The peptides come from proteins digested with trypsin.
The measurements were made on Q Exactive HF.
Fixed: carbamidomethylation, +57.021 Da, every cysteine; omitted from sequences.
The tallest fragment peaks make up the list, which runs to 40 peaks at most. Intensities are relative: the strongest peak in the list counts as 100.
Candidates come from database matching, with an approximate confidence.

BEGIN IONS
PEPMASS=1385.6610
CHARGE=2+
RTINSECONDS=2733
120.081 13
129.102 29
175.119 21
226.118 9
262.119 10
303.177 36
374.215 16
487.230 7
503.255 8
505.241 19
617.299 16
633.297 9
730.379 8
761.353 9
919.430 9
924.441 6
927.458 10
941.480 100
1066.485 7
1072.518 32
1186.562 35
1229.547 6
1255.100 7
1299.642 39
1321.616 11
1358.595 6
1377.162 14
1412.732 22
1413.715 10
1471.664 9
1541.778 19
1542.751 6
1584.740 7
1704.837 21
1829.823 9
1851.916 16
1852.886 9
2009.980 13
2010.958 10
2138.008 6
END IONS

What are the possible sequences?
FNKDQQSAFYEILNMPNLNEAQR
Estimated confidence: 99%

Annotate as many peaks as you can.
m/z 120.081: imm(F)
m/z 175.119: y1
m/z 262.119: b2
m/z 303.177: y2
m/z 374.215: y3
m/z 487.230: b4-H2O
m/z 503.255: y4
m/z 505.241: b4
m/z 617.299: y5
m/z 633.297: b5
m/z 730.379: y6
m/z 761.353: b6
m/z 919.430: b8
m/z 924.441: y8-NH3
m/z 941.480: y8
m/z 1066.485: b9
m/z 1072.518: y9
m/z 1186.562: y10
m/z 1229.547: b10
m/z 1255.100: y21^2+
m/z 1299.642: y11
m/z 1358.595: b11
m/z 1377.162: precursor-NH3^2+
m/z 1412.732: y12
m/z 1471.664: b12
m/z 1541.778: y13
m/z 1584.740: b13
m/z 1704.837: y14
m/z 1829.823: b15
m/z 1851.916: y15
m/z 2009.980: y17
m/z 2138.008: y18